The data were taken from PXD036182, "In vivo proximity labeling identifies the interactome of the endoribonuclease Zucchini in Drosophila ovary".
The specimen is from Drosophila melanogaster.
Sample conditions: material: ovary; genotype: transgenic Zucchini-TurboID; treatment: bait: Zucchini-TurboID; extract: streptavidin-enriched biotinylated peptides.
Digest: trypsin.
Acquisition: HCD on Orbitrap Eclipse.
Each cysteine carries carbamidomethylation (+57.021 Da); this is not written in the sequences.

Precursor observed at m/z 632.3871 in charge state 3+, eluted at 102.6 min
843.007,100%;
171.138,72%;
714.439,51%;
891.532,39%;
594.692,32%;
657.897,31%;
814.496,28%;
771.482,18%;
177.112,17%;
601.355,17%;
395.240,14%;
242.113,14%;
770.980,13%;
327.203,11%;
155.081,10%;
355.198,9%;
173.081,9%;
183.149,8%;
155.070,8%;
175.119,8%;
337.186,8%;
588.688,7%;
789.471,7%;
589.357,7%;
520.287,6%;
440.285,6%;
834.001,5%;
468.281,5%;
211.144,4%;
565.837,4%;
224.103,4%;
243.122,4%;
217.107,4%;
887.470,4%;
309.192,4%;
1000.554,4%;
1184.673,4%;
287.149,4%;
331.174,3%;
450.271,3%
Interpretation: LPGSILLALLDRLPTFR, 99%
Molecular formula: C89H151N23O22
Calculated monoisotopic mass: 1894.1404 Da
Explained intensity: 77%
Bonds covered: 11 of 16
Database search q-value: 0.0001
From protein: LP13185p (CG15197, Q9VZ05)
Protein positions: 299-315
Taxon: Drosophila melanogaster
Residues the ladder does not order: L9-D11, R12-L13, P14-F16
Fragment matches: 155.081: internal-PG | 175.119: y1 | 183.149: a2 | 211.144: b2 | 224.103: internal-PGS-H2O | 242.113: internal-PGS | 327.203: a4 | 337.186: b4-H2O | 355.198: b4 | 395.240: y6++ | 440.285: a5 | 450.271: b5-H2O | 468.281: b5 | 520.287: y4 | 565.837: y9++ | 594.692: y16+++ | 601.355: y10++ | 657.897: y11++ | 714.439: y12++ | 770.980: y13++ | 771.482: y13++ isotope | 789.471: y6 | 814.496: y14++ | 834.001: y15-H2O++ | 843.007: y15++ | 887.470: y7-NH3 | 891.532: y16++ | 1000.554: y8-NH3 | 1184.673: y10-NH3